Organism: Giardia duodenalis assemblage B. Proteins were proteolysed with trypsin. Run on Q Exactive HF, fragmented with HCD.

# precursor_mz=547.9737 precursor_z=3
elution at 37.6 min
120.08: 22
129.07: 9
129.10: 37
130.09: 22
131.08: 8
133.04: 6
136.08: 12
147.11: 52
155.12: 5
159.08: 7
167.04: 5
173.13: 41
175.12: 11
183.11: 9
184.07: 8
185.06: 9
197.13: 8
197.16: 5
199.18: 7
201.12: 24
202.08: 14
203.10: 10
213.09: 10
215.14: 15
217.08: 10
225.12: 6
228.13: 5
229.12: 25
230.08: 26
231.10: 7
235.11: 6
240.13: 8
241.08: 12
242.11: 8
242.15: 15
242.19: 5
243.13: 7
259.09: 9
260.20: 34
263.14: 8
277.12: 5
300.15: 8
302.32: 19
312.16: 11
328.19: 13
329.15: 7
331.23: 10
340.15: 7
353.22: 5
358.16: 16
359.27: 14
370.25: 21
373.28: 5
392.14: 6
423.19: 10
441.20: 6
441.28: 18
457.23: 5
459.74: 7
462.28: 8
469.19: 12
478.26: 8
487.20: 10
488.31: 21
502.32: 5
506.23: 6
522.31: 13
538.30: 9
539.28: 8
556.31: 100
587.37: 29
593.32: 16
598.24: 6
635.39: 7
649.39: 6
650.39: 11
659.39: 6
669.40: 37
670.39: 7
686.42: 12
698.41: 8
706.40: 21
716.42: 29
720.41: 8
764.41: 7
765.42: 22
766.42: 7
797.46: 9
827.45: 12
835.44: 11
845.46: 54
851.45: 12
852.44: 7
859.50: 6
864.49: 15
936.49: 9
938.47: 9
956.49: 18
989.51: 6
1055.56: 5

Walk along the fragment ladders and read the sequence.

The precursor has m/z 547.9737 and charge 3+, which gives a neutral mass of 1640.899 Da.

Reading from the C-terminal end, the y series starts at water plus a proton (19.018):
y1 147.11: +128.09 = K
y2 260.20: +113.09 = L/I
y3 359.27: +99.07 = V
y4 488.31: +129.04 = E
y5 587.37: +99.06 = V
y6 716.42: +129.05 = E
y7 845.46: +129.04 = E
MH+ minus the last y ion: 796.45 = a gap, not read here

b series, reading in from the N-terminus, initial value a proton (1.007):
b? 370.25: +369.24 = a gap, not read here
b? 441.28: +71.03 = A
b? 556.31: +115.03 = D
b? 669.40: +113.09 = L/I
b? 797.46: +128.06 = Q

The steps fix [369.24]ADLQEEVEVLK, where a mass stands for residues that they leave open. Read L as L or I.

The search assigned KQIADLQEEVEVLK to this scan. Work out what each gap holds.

KQI accounts for the 369.24 gap (calc. 369.238).
Total: 1640.899 Da calculated, 1640.899 Da from the precursor.

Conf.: firm, 99%
Explained peaks: b2-H2O++ at 120.08 | y1-H2O at 129.10 | y1-NH3 at 130.09 | y1 at 147.11 | b2-NH3 at 240.13 | y2-H2O at 242.19 | y2 at 260.20 | int(IAD) at 300.15 | int(VEV) at 328.19 | int(EEV-H2O) at 340.15 | b3-NH3 at 353.22 | int(EEV) at 358.16 | y3 at 359.27 | b3 at 370.25 | b4 at 441.28 | int(EVEV) at 457.23 | y8-H2O++ at 478.26 | int(EEVE) at 487.20 | y4 at 488.31 | b5-H2O at 538.30 | b5-NH3 at 539.28 | b5 at 556.31 | y5 at 587.37 | b6 at 669.40 | y6-H2O at 698.41 | y6 at 716.42 | b7 at 797.46 | y7-H2O at 827.45 | y7 at 845.46 | y8-NH3 at 956.49
Likely also present: NDVDFELIK (2+, m/z 546.78): b2 at 230.08 | b3 at 329.15 | y3 at 373.28 | y4 at 502.32 | y5 at 649.39 | y6 at 764.41